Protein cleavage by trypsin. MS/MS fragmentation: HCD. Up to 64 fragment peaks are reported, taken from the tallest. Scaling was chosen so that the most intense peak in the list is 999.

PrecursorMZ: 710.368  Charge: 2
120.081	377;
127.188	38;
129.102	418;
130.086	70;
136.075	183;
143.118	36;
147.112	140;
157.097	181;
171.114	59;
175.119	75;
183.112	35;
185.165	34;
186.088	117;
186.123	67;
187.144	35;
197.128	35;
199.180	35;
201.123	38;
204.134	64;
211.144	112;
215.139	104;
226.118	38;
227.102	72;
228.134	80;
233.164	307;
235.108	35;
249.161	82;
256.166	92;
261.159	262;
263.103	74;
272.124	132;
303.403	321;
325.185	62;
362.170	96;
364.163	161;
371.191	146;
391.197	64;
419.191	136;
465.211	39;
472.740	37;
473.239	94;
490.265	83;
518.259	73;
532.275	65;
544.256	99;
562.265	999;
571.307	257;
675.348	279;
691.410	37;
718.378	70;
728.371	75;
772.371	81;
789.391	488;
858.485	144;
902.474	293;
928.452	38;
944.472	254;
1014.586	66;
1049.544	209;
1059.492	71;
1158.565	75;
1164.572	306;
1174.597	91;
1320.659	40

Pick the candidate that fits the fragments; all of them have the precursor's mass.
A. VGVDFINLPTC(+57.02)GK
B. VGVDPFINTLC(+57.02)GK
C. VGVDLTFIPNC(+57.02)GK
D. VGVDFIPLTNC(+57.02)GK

Option A. Ion types: b and y; matched: 15 for A, 9 for B, 9 for C and 12 for D.

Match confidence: 99%
Peaks accounted for: 120.081 (F immonium); 129.102 (a2+); 130.086 (y1-NH3+); 147.112 (y1+); 157.097 (b2+); 186.123 (y2-H2O+); 204.134 (y2+); 211.144 (int(LP)); 228.134 (int(IN)); 233.164 (int(FI-CO)); 235.108 (int(DF-CO)); 256.166 (b3+); 261.159 (int(FI)); 263.103 (int(DF)); 272.124 (int(GVD)); 325.185 (int(NLP)); 362.170 (int(VDF)); 364.163 (y3+); 371.191 (b4+); 419.191 (int(GVDF)); 465.211 (y4+); 490.265 (a5+); 518.259 (b5+); 544.256 (y5-H2O+); 562.265 (y5+); 675.348 (y6+); 772.371 (y7-NH3+); 789.391 (y7+); 902.474 (y8+); 1049.544 (y9+); 1164.572 (y10+); 1320.659 (y12+)